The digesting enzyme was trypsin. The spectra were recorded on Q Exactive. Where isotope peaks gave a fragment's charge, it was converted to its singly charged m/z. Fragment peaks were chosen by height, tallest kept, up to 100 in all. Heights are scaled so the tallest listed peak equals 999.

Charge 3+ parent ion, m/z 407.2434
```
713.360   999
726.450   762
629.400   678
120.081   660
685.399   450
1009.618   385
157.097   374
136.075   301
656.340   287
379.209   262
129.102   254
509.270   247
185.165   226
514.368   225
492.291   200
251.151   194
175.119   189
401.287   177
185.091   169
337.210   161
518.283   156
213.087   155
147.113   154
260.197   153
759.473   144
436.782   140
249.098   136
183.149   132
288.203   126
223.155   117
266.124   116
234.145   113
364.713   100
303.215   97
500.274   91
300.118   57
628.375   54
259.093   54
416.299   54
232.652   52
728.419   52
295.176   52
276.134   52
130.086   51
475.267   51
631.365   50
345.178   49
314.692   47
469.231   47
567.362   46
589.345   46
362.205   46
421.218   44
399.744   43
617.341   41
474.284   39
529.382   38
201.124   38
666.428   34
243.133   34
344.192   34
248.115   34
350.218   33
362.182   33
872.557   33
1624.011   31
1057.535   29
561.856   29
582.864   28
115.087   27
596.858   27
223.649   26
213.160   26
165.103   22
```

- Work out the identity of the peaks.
  147.113 → y1 +K
260.197 → y2 +I
518.283 → y4 +EE
631.365 → y5 +L
728.419 → y6 +P
364.713 → y6(2+)
266.124 → b2 +QH
379.209 → b3 +I
492.291 → b4 +I
589.345 → b5 +P
295.176 → b5(2+)
129.102 → y1-18
130.086 → y1-17
500.274 → y4-18
248.115 → b2-18
249.098 → b2-17
362.182 → b3-17
474.284 → b4-18
475.267 → b4-17
685.399 → b6-17
469.231 → int PLEE

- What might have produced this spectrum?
  QHIIPLEEIK (confidence 90%)